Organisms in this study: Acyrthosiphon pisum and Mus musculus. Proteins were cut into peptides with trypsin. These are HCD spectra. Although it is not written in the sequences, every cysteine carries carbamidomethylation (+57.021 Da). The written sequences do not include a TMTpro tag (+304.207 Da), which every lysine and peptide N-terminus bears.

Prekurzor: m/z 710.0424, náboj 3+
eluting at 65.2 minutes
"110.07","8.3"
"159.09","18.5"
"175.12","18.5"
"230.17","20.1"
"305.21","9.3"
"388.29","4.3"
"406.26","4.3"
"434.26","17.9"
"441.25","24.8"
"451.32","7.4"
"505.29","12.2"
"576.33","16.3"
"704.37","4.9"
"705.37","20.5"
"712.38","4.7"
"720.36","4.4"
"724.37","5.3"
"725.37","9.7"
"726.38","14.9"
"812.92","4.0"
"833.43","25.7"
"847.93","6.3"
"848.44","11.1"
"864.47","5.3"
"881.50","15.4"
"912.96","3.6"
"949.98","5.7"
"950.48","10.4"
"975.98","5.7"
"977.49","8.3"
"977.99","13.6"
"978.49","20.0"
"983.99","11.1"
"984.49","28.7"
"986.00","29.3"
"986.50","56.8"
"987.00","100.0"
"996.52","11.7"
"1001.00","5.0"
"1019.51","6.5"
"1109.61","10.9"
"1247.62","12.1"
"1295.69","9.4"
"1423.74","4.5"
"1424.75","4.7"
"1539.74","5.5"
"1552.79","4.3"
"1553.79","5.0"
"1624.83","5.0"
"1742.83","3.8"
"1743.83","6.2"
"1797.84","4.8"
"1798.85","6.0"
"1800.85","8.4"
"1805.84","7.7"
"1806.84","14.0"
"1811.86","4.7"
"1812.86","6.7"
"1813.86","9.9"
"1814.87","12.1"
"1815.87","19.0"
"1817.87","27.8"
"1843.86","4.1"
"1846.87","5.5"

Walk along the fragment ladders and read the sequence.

A neutral mass of 2127.105 Da follows from the precursor at m/z 710.0424 with charge 3+.

The y series goes from the C-terminus, and its starting value is water plus a proton (19.018):
y1 175.12: +156.10 = R
y ion 881.50: +706.38 = an unread stretch
y ion 996.52: +115.02 = D
y ion 1109.61: +113.09 = L/I
y ion 1295.69: +186.08 = W
y ion 1423.74: +128.05 = Q
y ion 1552.79: +129.05 = E
Beyond the last y ion, up to the whole peptide (MH+): 575.32 = a gap that may be D + R, after taking off the terminal +304.21 (this step gives no order)

b series, N-terminal end first, starting from the mass of a proton (1.007):
b1 434.26: +433.25 = E with the terminal +304.21
b2 505.29: +71.03 = A
b3 576.33: +71.04 = A
b4 705.37: +129.04 = E
b5 833.43: +128.06 = Q
b6 1019.51: +186.08 = W
b8 1247.62: +228.11 = a gap that may be D + L/I, or E + V, or M + P (this step gives no order)

Together the steps give EAAEQWLD{706.38}R, with each open stretch written as its mass. I and L are not distinguished.

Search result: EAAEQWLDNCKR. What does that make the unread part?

706.38: NC(cam)K(tmtpro), 706.376 by calculation
Peptide mass: 2127.103 Da (calculated).

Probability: 99%
Annotated peaks: y(1)+ 175.12, y(4)+ 881.50, y(4)++ 441.25, y(5)+ 996.52, y(6)+ 1109.61, y(7)+ 1295.69, y(8)+ 1423.74, y(8)++ 712.38, y(9)+ 1552.79, y(11)++ 847.93, b(1)+ 434.26, b(2)+ 505.29, b(3)+ 576.33, b(4)+ 705.37, b(5)+ 833.43, b(6)+ 1019.51, b(8)+ 1247.62, y(4)-NH3+ 864.47, a(1)+ 406.26, precursor-NH3+++ 704.37, imm W 159.09, cleaved tag 305.21, y(11)++ M+1 848.44, y(8)+ M+1 1424.75, y(9)+ M+1 1553.79